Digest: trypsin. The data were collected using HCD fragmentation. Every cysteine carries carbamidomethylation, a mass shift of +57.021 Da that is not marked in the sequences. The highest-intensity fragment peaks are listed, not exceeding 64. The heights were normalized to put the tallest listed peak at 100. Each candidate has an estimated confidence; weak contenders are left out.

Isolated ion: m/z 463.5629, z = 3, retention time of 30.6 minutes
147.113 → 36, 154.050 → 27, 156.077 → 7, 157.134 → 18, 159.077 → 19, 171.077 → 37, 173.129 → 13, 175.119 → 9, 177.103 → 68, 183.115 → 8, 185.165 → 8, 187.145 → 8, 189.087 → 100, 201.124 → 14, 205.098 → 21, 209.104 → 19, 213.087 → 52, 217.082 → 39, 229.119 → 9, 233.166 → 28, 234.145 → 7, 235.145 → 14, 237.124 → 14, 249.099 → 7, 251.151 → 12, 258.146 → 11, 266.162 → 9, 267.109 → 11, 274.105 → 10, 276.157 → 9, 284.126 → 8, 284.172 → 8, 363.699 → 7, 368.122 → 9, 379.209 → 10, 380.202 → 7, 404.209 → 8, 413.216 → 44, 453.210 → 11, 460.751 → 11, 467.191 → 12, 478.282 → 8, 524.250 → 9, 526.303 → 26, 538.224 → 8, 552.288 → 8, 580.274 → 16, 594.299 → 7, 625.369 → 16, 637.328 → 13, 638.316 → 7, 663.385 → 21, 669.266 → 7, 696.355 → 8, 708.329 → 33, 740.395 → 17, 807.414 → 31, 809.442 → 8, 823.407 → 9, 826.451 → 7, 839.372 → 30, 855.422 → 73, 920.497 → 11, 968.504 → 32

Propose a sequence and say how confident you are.
SEGFIDDVLHEK [confident]

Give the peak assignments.
147.113 [y1]; 189.087 [a2]; 217.082 [b2]; 258.146 [y2-H2O]; 274.105 [b3]; 276.157 [y2]; 413.216 [y3]; 526.303 [y4]; 625.369 [y5]; 740.395 [y6]; 855.422 [y7]; 968.504 [y8]